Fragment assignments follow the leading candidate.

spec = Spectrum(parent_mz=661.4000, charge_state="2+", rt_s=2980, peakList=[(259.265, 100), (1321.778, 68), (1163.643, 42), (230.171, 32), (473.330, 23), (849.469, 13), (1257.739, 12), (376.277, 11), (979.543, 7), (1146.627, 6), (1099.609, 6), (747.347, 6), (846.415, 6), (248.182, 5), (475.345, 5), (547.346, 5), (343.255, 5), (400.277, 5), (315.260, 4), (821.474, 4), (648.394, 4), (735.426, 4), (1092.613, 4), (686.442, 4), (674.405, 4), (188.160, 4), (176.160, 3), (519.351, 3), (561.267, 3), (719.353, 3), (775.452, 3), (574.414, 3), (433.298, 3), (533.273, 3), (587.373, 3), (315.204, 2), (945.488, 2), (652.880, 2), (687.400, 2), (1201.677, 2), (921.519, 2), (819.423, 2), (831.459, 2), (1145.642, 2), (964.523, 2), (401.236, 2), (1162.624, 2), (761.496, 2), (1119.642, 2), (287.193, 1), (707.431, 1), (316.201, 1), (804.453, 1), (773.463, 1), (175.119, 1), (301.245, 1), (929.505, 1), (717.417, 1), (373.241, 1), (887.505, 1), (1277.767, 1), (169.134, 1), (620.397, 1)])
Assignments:
376.277 y1
473.330 y2
587.373 y3
674.405 y4
775.452 y5
979.543 y7
343.255 b1
400.277 b2
547.346 b3
648.394 b4
735.426 b5
849.469 b6
717.417 b5-18
831.459 b6-18
315.260 a1
519.351 a3
620.397 a4
707.431 a5
821.474 a6
652.880 precursor-17^2
230.171 whole tag
First choice: [TMT6plex]-LGFTSNPK[TMT6plex]
Conf.: 99%
Not ruled out: -
PTMs: a TMT 6/10/11-plex tag on the N-terminus and a TMT 6/10/11-plex tag on K8
Chemical formula: C55[13C]8H102N12[15N]2O16
Mass error: +3.6 ppm
Explained intensity: 30%
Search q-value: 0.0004
Protein match: Uncharacterized protein YnbB (ynbB, P94479)
Residues: 308-315
Taxon: Bacillus subtilis
Measured neutral mass: 1320.785 Da

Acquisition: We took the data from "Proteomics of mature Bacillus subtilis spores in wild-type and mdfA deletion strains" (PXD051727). Organism: Bacillus subtilis PY79. Experimental condition: strain: PY79; material: mature spores; extract: high pH reversed-phase peptide fraction; fraction: 7. The digesting enzyme was trypsin. Which instrument? Orbitrap Fusion.